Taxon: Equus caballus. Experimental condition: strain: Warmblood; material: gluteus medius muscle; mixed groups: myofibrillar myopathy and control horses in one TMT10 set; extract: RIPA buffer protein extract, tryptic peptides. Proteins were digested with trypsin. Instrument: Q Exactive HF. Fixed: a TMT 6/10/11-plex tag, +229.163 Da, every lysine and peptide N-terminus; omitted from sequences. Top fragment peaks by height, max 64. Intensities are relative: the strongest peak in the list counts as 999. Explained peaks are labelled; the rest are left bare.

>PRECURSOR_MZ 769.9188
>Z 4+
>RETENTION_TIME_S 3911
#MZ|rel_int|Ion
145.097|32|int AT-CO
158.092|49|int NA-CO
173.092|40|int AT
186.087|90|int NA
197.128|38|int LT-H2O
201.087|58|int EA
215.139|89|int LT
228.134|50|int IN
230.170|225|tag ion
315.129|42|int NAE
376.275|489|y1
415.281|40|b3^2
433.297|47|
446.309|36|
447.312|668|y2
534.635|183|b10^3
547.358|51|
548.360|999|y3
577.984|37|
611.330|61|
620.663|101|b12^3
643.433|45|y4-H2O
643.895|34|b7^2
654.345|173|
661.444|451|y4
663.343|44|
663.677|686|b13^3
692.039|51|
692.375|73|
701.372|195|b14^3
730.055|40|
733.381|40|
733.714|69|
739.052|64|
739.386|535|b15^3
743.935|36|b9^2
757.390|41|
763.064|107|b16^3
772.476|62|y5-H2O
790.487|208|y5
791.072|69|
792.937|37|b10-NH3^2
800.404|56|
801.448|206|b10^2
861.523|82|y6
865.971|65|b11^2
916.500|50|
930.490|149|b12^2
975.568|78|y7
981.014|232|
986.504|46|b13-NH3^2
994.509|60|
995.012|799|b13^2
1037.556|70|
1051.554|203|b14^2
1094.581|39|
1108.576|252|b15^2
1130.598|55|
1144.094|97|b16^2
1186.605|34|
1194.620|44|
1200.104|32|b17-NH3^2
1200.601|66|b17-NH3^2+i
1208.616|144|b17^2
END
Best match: IKEATERAEDEEEINAELTAK
Estimated probability: 99%
Also possible: -
Modifications: only the fixed ones
Elemental formula: C123[13C]12H225N30[15N]3O47
Calculated mass: 3075.6544 Da
Precursor error: -2.7 ppm
Matched intensity: 84%
Bonds covered: 14 of 20
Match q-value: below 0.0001
Organism: Equus caballus
Observed mass: 3075.646 Da